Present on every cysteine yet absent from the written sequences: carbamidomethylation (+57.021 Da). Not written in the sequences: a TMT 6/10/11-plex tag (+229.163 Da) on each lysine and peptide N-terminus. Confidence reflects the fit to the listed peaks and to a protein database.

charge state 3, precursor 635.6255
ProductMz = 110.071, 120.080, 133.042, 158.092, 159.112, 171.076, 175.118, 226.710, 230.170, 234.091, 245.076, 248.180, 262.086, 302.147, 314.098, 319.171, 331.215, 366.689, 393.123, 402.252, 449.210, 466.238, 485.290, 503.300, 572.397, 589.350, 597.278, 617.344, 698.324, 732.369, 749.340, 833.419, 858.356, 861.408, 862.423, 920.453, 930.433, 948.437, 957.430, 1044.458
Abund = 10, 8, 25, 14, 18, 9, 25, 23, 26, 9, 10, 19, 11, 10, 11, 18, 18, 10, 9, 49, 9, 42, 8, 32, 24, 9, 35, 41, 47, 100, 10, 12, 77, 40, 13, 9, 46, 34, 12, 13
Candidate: TATNDESVCTMFGSR
Conf.: very high
Lower-ranked matches: -
Chemical formula: C74[13C]4H126N21[15N]O29S2 | Precursor mass error: -3.2 ppm | Intensity explained: 86% | Cleavages seen: 13 of 14 | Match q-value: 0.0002
Matched peaks:
immonium F: 120.080
immonium C(cam): 133.042
y1-NH3: 158.092
y1: 175.118
intact tag: 230.170
int(CT-CO): 234.091
int(DE): 245.076
int(CT): 262.086
y3-NH3: 302.147
y3: 319.171
b1: 331.215
int(CTM): 393.123
b2: 402.252
y4-NH3: 449.210
y4: 466.238
b3-H2O: 485.290
b3: 503.300
a4: 589.350
y5: 597.278
b4: 617.344
y6: 698.324
b5: 732.369
a6: 833.419
y7: 858.356
b6: 861.408
b6 13C: 862.423
a7: 920.453
b7-H2O: 930.433
b7: 948.437
y8: 957.430
y9: 1044.458

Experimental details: The biological material was derived from Arabidopsis thaliana. Experimental condition: material: whole seedlings. Proteolytic enzyme: trypsin. Fragmentation by HCD; spectra measured on Q Exactive.